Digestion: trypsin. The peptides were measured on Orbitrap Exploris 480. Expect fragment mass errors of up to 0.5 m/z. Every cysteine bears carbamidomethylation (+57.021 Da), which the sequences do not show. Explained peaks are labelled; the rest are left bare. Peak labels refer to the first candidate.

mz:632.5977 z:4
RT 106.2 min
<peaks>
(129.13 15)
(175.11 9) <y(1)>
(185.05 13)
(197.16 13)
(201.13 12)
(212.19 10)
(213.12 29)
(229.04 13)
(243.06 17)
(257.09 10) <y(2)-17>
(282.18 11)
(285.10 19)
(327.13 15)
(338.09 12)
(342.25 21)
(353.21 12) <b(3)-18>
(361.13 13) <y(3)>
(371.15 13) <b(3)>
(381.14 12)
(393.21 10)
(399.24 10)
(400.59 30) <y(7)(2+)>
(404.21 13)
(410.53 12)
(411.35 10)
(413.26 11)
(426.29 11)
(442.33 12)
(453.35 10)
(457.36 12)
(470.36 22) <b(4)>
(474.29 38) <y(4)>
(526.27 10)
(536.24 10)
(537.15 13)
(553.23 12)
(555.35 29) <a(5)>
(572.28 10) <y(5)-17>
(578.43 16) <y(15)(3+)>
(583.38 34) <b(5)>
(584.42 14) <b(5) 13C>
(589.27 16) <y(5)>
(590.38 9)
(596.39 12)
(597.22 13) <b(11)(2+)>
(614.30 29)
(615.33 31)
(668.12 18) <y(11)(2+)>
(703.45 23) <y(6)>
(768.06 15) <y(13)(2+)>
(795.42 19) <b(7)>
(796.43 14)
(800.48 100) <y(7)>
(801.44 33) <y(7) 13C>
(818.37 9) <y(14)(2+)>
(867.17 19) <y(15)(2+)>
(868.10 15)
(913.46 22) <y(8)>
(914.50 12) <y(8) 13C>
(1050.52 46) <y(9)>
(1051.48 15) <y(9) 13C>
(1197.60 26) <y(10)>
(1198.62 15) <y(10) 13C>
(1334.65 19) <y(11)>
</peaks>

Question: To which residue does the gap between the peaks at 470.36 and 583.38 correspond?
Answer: The gap is 113.02, which matches leucine or isoleucine (L/I), residue mass 113.08.

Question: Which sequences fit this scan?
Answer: KLEVIPDPTTVHFHLPNDLSVR (0.99)